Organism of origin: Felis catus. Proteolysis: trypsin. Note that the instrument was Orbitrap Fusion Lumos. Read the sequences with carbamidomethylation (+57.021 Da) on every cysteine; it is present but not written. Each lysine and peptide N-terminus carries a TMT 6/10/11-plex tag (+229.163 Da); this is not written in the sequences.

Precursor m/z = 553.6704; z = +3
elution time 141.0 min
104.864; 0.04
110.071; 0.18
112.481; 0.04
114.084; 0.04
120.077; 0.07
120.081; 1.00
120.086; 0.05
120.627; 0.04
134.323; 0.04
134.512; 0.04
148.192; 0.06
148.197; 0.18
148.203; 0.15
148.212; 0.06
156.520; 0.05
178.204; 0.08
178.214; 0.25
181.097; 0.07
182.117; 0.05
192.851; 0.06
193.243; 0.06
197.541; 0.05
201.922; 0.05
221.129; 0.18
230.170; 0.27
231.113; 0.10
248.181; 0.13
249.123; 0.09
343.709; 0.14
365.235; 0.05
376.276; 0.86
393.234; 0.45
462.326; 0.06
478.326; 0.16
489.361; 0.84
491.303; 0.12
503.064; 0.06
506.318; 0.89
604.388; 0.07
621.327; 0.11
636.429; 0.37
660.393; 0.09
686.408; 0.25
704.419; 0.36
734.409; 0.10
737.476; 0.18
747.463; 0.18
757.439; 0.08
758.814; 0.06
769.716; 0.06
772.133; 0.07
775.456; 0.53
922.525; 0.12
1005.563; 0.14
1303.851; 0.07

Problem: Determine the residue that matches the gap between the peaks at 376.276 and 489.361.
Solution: Gap of 113.085 observed, consistent with residue mass 113.084 for leucine or isoleucine (L/I).

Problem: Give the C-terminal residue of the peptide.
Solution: Lysine, i.e. K.

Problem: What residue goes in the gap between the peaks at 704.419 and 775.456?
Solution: Peak-to-peak difference 71.037; matches alanine (A), residue mass 71.037.

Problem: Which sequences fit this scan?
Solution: YIPTAFTFLK
Confidence: confident, 99%

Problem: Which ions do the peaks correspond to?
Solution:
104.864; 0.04 [?]
110.071; 0.18 [?]
112.481; 0.04 [?]
114.084; 0.04 [?]
120.077; 0.07 [?]
120.081; 1.00 [immonium F]
120.086; 0.05 [?]
120.627; 0.04 [?]
134.323; 0.04 [?]
134.512; 0.04 [?]
148.192; 0.06 [?]
148.197; 0.18 [?]
148.203; 0.15 [?]
148.212; 0.06 [?]
156.520; 0.05 [?]
178.204; 0.08 [?]
178.214; 0.25 [?]
181.097; 0.07 [?]
182.117; 0.05 [?]
192.851; 0.06 [?]
193.243; 0.06 [?]
197.541; 0.05 [?]
201.922; 0.05 [?]
221.129; 0.18 [int FT-CO]
230.170; 0.27 [tag ion]
231.113; 0.10 [int FT-H2O]
248.181; 0.13 [?]
249.123; 0.09 [int FT]
343.709; 0.14 [?]
365.235; 0.05 [a1]
376.276; 0.86 [y1]
393.234; 0.45 [b1]
462.326; 0.06 [?]
478.326; 0.16 [a2]
489.361; 0.84 [y2]
491.303; 0.12 [?]
503.064; 0.06 [?]
506.318; 0.89 [b2]
604.388; 0.07 [?]
621.327; 0.11 [?]
636.429; 0.37 [y3]
660.393; 0.09 [?]
686.408; 0.25 [b4-H2O]
704.419; 0.36 [b4]
734.409; 0.10 [?]
737.476; 0.18 [y4]
747.463; 0.18 [a5]
757.439; 0.08 [b5-H2O]
758.814; 0.06 [?]
769.716; 0.06 [?]
772.133; 0.07 [?]
775.456; 0.53 [b5]
922.525; 0.12 [b6]
1005.563; 0.14 [b7-H2O]
1303.851; 0.07 [?]

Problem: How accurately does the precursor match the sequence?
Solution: Calc. m/z 553.6689, error +2.7 ppm.

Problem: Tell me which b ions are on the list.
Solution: b1, b2, b4, b5 and b6.

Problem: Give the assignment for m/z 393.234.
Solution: At m/z 393.234 the ion is b1, which denotes the first residue (Y), charge 1+.